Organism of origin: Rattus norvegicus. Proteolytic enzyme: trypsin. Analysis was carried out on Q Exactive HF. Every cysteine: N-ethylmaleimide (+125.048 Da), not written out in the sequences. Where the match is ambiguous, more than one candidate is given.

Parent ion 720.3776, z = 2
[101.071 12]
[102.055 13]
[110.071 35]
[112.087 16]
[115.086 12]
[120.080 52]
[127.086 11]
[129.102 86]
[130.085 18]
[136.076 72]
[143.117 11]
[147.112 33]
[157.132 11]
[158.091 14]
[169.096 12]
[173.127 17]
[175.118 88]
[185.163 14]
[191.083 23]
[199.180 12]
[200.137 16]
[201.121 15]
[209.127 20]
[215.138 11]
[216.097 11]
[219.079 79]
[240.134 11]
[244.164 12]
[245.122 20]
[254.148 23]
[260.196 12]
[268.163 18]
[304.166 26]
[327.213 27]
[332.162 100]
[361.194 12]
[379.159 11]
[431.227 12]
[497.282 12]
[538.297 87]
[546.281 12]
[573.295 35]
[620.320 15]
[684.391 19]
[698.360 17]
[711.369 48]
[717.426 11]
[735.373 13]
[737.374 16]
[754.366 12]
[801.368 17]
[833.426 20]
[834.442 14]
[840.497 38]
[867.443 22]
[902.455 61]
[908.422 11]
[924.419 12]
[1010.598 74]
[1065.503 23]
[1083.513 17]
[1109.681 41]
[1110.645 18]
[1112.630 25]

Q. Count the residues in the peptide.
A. The peptide is 12 residues long.

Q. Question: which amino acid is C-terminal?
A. Arginine, R.

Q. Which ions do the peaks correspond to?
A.
175.118: y1
538.297: y4
754.366: y6
867.443: y7
1083.513: y9
620.320: y10(2+)
201.121: b2
573.295: b5
902.455: b8
1065.503: b9
158.091: y1-NH3
245.122: y2-NH3
173.127: a2
711.369: parent-H2O(2+)
112.087: R-NH3 immonium
136.076: Y immonium

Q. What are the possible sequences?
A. LSRTDLTDYLSR (prob. 99%)

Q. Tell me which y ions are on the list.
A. y1, y4, y6, y7, y9 and y10.

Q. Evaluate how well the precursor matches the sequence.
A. The error is -0.7 ppm relative to the theoretical m/z of 720.3781.